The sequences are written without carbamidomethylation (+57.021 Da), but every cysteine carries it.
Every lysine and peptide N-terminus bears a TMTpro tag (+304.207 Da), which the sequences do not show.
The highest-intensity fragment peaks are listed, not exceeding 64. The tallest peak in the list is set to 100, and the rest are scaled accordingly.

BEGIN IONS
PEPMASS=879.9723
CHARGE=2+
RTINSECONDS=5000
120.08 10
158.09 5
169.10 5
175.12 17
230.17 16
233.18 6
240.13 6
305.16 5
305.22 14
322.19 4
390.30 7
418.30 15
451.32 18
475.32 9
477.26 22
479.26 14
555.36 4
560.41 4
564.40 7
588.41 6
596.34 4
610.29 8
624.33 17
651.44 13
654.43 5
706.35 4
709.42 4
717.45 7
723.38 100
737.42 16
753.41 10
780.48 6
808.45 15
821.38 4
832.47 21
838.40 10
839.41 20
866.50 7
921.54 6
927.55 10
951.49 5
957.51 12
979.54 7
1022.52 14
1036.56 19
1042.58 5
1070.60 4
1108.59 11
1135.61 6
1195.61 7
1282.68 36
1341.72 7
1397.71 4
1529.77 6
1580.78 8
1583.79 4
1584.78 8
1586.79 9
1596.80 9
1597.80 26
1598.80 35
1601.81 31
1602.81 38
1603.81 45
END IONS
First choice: GDFIALDLGGSSFR
How sure: confident, 99%
Explained intensity: 42% | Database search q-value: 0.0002 | From protein: Hexokinase-1 (HK1, P19367) | Taxon: Homo sapiens | Order not fixed by the main ion series: G9-S12
Explained peaks:
| m/z | ion |
|---|---|
| 120.08 | immonium F |
| 158.09 | y1-NH3 |
| 175.12 | y1 |
| 305.16 | y2-NH3 |
| 305.22 | tag ion |
| 322.19 | y2 |
| 477.26 | b2 |
| 596.34 | a3 |
| 610.29 | y6 |
| 624.33 | b3 |
| 706.35 | y7-NH3 |
| 709.42 | a4 |
| 723.38 | y7 |
| 737.42 | b4 |
| 808.45 | b5 |
| 821.38 | y8-NH3 |
| 838.40 | y8 |
| 921.54 | b6 |
| 951.49 | y9 |
| 1022.52 | y10 |
| 1036.56 | b7 |
| 1135.61 | y11 |
| 1282.68 | y12 |
| 1397.71 | y13 |

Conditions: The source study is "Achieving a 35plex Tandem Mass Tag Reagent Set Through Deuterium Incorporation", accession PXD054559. The sample originates from Homo sapiens. The sample: material: cells. Protein cleavage by trypsin. The experiment used HCD for fragmentation.